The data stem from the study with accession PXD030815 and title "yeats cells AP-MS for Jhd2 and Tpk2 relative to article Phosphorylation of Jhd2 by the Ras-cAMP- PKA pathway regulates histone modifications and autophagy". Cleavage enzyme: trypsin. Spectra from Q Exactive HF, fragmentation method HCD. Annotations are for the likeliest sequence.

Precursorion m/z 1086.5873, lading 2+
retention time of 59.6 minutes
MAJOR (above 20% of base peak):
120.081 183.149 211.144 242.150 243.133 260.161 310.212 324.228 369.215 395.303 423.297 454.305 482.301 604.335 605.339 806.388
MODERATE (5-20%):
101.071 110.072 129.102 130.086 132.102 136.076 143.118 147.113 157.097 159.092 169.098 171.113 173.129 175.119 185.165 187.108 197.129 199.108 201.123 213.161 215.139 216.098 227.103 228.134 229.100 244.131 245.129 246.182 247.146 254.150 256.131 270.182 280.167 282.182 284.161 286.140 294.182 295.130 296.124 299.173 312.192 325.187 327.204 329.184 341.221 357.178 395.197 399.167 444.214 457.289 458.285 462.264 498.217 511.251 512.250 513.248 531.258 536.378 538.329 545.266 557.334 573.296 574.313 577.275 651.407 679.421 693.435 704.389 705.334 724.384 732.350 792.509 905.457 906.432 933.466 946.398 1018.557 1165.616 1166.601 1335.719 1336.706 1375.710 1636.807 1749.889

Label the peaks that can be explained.
- b2, 211.14
- internal PLV, 310.21
- a2, 183.15
- b4, 423.30
- b3, 324.23
- imm(F), 120.08
- a4, 395.30
- y7, 806.39
- y1-H2O, 129.10
- imm(Q), 101.07
- y1, 147.11
- y10, 1165.62
- y8, 905.46
- internal DGL, 286.14
- y15, 1636.81
- y12, 1335.72
- y2, 246.18
- y5, 577.28
- y6, 705.33
- y16, 1749.89
- internal ADGL, 357.18
- b6, 651.41
- internal VTQ, 329.18
- y1-NH3, 130.09
- b5, 536.38

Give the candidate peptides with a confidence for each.
IPLVIDADGLFLVTQDSEVK, probability 0.90